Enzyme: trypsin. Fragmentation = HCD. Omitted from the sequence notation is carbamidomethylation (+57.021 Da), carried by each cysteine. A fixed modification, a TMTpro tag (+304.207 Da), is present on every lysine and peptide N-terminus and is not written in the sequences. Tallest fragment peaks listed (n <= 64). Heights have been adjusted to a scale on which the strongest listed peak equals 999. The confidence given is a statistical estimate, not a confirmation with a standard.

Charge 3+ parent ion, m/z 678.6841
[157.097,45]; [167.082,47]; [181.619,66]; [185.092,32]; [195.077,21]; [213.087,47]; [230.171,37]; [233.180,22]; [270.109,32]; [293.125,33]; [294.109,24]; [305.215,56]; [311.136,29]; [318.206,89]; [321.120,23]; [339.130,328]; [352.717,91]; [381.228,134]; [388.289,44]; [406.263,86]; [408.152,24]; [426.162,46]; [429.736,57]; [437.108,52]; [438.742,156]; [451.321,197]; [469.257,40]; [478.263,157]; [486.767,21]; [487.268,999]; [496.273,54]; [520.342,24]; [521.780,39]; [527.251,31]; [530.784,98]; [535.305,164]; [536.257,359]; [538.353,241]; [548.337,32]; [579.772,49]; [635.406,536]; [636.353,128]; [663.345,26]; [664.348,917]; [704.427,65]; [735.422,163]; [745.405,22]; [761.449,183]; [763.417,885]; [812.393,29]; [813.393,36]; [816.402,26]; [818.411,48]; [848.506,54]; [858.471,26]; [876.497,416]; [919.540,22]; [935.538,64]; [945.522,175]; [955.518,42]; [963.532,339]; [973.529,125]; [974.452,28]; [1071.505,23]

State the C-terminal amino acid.
Lysine, symbol K.

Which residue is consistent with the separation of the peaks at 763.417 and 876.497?
gap=113.080; residue=leucine or isoleucine (L/I); residue mass=113.084

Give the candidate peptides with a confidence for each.
1) TEEVLSPDGS(+79.97)PSK | high, 99%

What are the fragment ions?
157.097,SP-CO internal
167.082,SP-H2O internal
185.092,SP internal
213.087,PD internal
270.109,PDG internal
305.215,whole tag
318.206,y3 2+
352.717,y4-H3PO4 2+
381.228,y5-H3PO4 2+
406.263,b1
437.108,PDGS(+79.97) internal
438.742,y6-H3PO4 2+
451.321,y1
487.268,y7-H3PO4 2+
520.342,y2-H2O
527.251,y7-H2O 2+
530.784,y8-H3PO4 2+
535.305,b2
536.257,y7 2+
538.353,y2
579.772,y8 2+
635.406,y3
636.353,a3
664.348,b3
704.427,y4-H3PO4
735.422,a4
745.405,b4-H2O
761.449,y5-H3PO4
763.417,b4
848.506,a5
876.497,b5
935.538,a6
945.522,b6-H2O
963.532,b6
973.529,y7-H3PO4
974.452,y6
1071.505,y7

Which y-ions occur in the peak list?
y1, y2, y3, y6, y7 and y8.